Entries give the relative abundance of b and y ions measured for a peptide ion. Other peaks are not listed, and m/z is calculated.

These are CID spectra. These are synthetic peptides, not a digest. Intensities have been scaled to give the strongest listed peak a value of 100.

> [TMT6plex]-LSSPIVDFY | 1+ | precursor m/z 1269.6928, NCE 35
430.286 4 b2
517.318 13 b3
614.371 1 b4
727.455 22 b5
753.382 3 y6
826.524 22 b6
941.551 100 b7
1088.619 29 b8

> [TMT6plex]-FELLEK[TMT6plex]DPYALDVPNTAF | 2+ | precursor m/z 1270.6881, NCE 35
506.281 3 b2
549.267 13 y5
619.365 2 b3
648.335 6 y6
732.449 2 b4
797.450 4 b9++
832.969 12 b10++
861.492 5 b5
876.446 2 y8
889.511 9 b11++
947.483 96 y9
996.558 100 b13++
1045.085 4 b14++
1102.106 5 b15++
1110.547 4 y10
1152.630 17 b16++
1188.149 21 b17++
1207.599 27 y11
1218.750 13 b6
1333.777 75 b7
1593.893 7 b9
1664.930 7 b10
1679.884 3 y13
1778.014 6 b11
1808.927 3 y14
1893.041 18 b12
1992.109 47 b13

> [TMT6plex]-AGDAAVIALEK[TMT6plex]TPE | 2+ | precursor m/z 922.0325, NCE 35
301.207 2 b1
358.229 2 b2
473.256 36 b3
544.293 10 b4
614.871 1 y9++
615.330 19 b5
685.908 2 y11++
703.419 12 y4
714.398 25 b6
749.456 32 b11++
799.980 100 b12++
827.482 20 b7
832.461 10 y5
848.506 5 b13++
898.520 13 b8
945.545 8 y6
1011.604 10 b9
1016.583 18 y7
1129.667 18 y8
1140.646 13 b10
1228.735 7 y9
1299.772 5 y10
1370.809 20 y11
1497.904 2 b11
1542.858 2 y13

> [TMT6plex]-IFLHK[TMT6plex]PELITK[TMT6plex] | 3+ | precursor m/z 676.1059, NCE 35
343.254 8 b1
376.276 10 y1
465.297 2 y6++
477.323 11 y2
490.323 7 b2
549.365 100 b5++
590.407 6 y3
597.892 1 b6++
603.407 13 b3
643.926 22 y7++
662.413 18 b7++
703.492 11 y4
712.456 18 y8++
718.955 7 b8++
740.466 8 b4
768.997 4 y9++
775.497 10 b9++
826.021 2 b10++
832.534 2 y5
842.532 33 y10++
929.587 45 y6
1097.724 2 b5
1194.776 2 b6

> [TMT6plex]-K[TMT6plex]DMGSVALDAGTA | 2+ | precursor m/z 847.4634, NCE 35
538.812 7 b6++
574.331 17 b7++
587.428 2 b1
630.873 14 b8++
688.386 100 b9++
702.455 9 b2
723.905 31 b10++
752.416 20 b11++
802.940 25 b12++
804.410 1 y9
977.549 1 b5
992.472 2 y11
1076.617 4 b6
1147.655 6 b7
1260.739 4 b8
1375.766 2 b9

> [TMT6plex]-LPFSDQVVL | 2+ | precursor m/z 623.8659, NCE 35
231.170 21 y2
343.254 29 b1
587.375 7 b3
904.477 14 y8
917.493 21 b6
1016.561 100 b7

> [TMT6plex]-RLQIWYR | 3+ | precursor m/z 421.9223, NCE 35
169.595 2 y2++
175.119 27 y1
193.639 10 b1++
250.181 5 b2++
262.634 2 y3++
314.211 12 b3++
319.176 3 y4++
338.182 36 y2
370.753 19 b4++
386.271 13 b1
463.792 50 b5++
499.355 19 b2
524.262 100 y3
545.324 92 b6++
627.414 2 b3
637.346 30 y4
740.498 6 b4
765.404 5 y5
878.488 3 y6
926.577 7 b5

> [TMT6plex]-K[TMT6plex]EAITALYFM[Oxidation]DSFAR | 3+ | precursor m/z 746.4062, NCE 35
358.739 3 b2++
394.258 4 b3++
450.800 4 b4++
480.257 6 y4
501.323 4 b5++
536.842 9 b6++
593.384 17 b7++
595.283 2 y5
674.916 10 b8++
725.855 100 y12++
748.450 1 b9++
821.968 1 b10++
825.895 1 y14++
879.481 5 b11++
889.387 3 y7
1052.451 3 y8
1165.535 1 y9
1185.761 1 b7

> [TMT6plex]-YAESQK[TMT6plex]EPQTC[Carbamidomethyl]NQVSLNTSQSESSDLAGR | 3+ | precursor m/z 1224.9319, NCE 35
393.234 5 b1
416.262 29 y4
464.271 6 b2
531.289 5 y5
583.335 11 b6++
593.313 13 b3
618.321 2 y6
619.286 2 y12++
647.856 28 b7++
676.308 1 y13++
680.345 2 b4
705.353 18 y7
760.411 12 b9++
776.366 7 y15++
808.404 8 b5
810.935 6 b10++
834.395 6 y8
889.929 1 y17++
890.951 10 b11++
921.427 31 y9
947.972 7 b12++
1012.001 71 b13++
1026.966 5 y19++
1049.486 12 y10
1061.536 100 b14++
1105.052 31 b15++
1136.518 31 y11
1141.519 1 y21++
1161.594 25 b16++
1165.662 18 b6
1190.046 12 y22++
1237.566 24 y12
1269.139 19 b18++
1294.704 67 b7
1312.655 10 b19++
1351.608 36 y13
1376.684 11 b20++
1391.757 2 b8
1433.196 4 y24++
1464.693 24 y14
1484.722 10 b22++
1497.225 7 y25++
1519.816 12 b9
1528.238 5 b23++
1540.741 27 y26++
1551.724 80 y15
1571.754 2 b24++
1620.863 14 b10
1629.267 42 b25++
1640.781 6 y28++
1650.793 18 y16
1685.809 2 b26++
1749.838 13 b28++
1778.852 4 y17
1780.894 5 b11
1892.894 5 y18
1894.937 2 b12

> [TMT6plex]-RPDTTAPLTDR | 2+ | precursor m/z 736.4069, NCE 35
290.146 1 y2
386.271 29 b1
387.211 5 y7++
436.245 1 b6++
483.324 2 b2
484.772 2 b7++
541.314 7 b8++
591.838 4 b9++
598.351 88 b3
601.330 8 y5
649.351 38 b10++
672.367 7 y6
699.399 2 b4
773.415 5 y7
800.446 2 b5
871.484 11 b6
874.463 100 y8
989.490 2 y9
1081.620 3 b8
1086.543 56 y10
1182.668 2 b9
1297.695 66 b10

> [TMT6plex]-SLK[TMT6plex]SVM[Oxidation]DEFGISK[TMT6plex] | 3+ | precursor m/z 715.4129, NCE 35
376.276 22 y1
463.308 33 y2
487.326 33 b5++
586.297 33 y8++
618.357 100 b7++
633.413 33 y4
682.878 44 b8++
756.413 33 b9++
780.482 22 y5
784.923 22 b10++
841.465 33 b11++
884.981 11 b12++
909.524 33 y6

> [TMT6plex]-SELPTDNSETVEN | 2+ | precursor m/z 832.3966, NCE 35
317.202 1 b1
446.245 19 b2
462.219 4 y4
559.329 100 b3
656.382 2 b4
757.429 2 b5
792.337 5 y7
872.456 9 b6
986.499 7 b7
1105.464 55 y10
1202.574 26 b9
1218.548 7 y11
1303.621 6 b10

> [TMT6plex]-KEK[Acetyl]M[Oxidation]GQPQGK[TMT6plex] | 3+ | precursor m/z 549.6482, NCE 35
329.708 45 y4++
376.276 5 y1
393.737 3 y5++
402.728 8 b4++
422.248 1 y6++
431.239 4 b5++
433.297 15 y2
487.308 7 b2
495.766 100 y7++
543.794 2 b7++
561.356 3 y3
580.818 2 y8++
607.824 5 b8++
636.334 3 b9++
645.340 2 y9++
657.413 7 b3
658.409 73 y4
804.449 3 b4
843.489 1 y6
861.470 2 b5
989.529 17 b6
990.524 8 y7

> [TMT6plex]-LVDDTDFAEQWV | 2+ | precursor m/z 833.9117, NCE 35
304.166 15 y2
343.254 12 b1
432.224 8 y3
442.323 4 b2
561.267 35 y4
632.304 50 y5
672.377 4 b4
773.424 73 b5
779.372 8 y6
888.451 15 b6
1035.520 35 b7
1106.557 46 b8
1235.599 38 b9
1363.658 100 b10